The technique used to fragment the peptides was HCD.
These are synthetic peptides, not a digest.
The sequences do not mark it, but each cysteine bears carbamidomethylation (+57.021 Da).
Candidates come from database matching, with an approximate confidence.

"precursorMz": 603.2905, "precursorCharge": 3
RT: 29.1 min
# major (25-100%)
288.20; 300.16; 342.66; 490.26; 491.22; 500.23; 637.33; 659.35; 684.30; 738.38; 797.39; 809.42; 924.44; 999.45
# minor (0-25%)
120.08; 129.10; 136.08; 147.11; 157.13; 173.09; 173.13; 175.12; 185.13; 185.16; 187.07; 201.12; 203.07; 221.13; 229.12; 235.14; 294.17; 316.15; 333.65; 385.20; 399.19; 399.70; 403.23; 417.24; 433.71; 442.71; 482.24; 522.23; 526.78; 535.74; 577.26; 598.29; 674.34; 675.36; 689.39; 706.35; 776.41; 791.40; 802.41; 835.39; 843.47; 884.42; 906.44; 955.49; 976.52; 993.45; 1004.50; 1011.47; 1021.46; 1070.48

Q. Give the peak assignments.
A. 175.12: y1 +R, 288.20: y2 +I, 403.23: y3 +D, 490.26: y4 +S, 637.33: y5 +F, 738.38: y6 +T, 809.42: y7 +A, 924.44: y8 +D, 1011.47: y9 +S, 294.17: b2 +RH, 684.30: b6, 342.66: b6^2+, 797.39: b7 +L, 399.19: b7^2+, 884.42: b8 +S, 442.71: b8^2+, 999.45: b9 +D, 500.23: b9^2+, 1070.48: b10 +A, 535.74: b10^2+, 791.40: y7-H2O, 906.44: y8-H2O, 993.45: y9-H2O, 333.65: b6-H2O^2+, 433.71: b8-H2O^2+, 491.22: b9-H2O^2+, 577.26: b11-H2O^2+, 173.09: internal-AT, 173.13: internal-LS-CO, 187.07: internal-DA, 201.12: internal-LS, 203.07: internal-SD, 229.12: internal-DL, 120.08: imm(F)

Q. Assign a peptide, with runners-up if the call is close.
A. RHSTSDLSDATFSDIR
Confidence: 99%

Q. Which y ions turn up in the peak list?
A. y1, y2, y3, y4, y5, y6, y7, y8 and y9.

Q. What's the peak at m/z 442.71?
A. The m/z 442.71 peak is b8^2+, meaning the first 8 residues (RHSTSDLS), charge 2+.